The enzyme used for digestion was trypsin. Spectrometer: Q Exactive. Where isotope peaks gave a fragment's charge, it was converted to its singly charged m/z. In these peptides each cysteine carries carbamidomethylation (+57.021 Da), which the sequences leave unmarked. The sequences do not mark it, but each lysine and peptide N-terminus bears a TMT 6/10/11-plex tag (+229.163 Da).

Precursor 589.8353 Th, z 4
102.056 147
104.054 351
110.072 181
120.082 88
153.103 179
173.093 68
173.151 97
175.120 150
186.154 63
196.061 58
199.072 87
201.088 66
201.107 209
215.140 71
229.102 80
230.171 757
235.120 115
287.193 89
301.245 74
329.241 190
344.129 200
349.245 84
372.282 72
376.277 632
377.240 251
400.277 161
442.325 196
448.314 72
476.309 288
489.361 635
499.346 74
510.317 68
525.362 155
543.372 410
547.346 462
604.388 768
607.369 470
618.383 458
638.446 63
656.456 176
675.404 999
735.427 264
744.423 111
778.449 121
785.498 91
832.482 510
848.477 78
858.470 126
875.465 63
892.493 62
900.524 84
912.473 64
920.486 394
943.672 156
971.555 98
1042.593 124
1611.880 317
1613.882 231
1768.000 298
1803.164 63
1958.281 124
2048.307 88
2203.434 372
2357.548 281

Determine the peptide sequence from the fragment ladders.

From precursor m/z 589.8353 and charge 4+, the neutral mass comes to 2355.312 Da.

Reading from the C-terminal end, the y series starts at water plus a proton (19.018):
y1 175.120: +156.102 = R
y? 510.317: +335.197 = a gap, left open
y? 607.369: +97.052 = P
y? 744.423: +137.054 = H
y? 858.470: +114.047 = N
y? 971.555: +113.085 = L/I
y? 1042.593: +71.038 = A
Mass difference, last y ion to MH+: 1313.73 = a gap, left open

b ions read from the N-terminal end; the starting point is a proton (1.007):
b1 329.241: +328.234 = V with the terminal +229.16
b2 442.325: +113.084 = L/I
b3 543.372: +101.047 = T
b4 656.456: +113.084 = L/I
b5 785.498: +129.042 = E
b6 900.524: +115.026 = D

Across the two ladders, b 900.524 to the complement of y 1042.593: 414.21 = a gap, left open

Putting the steps together: VLTLED<gap 414.21>ALNHP<gap 335.197>R. This is not a full sequence. L = Leu or Ile.

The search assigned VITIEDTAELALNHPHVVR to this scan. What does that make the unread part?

- TAEL: calculated 414.211, observed 414.21
- HVV: calculated 335.196, observed 335.197
The whole peptide comes to 2355.311 Da, against 2355.312 measured.

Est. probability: 0.99
Peak labels:
y(1): 175.120
y(4): 510.317
y(5): 607.369
y(6): 744.423
y(7): 858.470
y(8): 971.555
y(9): 1042.593
b(1): 329.241
b(2): 442.325
b(3): 543.372
b(4): 656.456
b(5): 785.498
b(6): 900.524
b(3)-H2O: 525.362
b(4)-H2O: 638.446
a(1): 301.245
immonium E: 102.056
immonium H: 110.072
whole tag: 230.171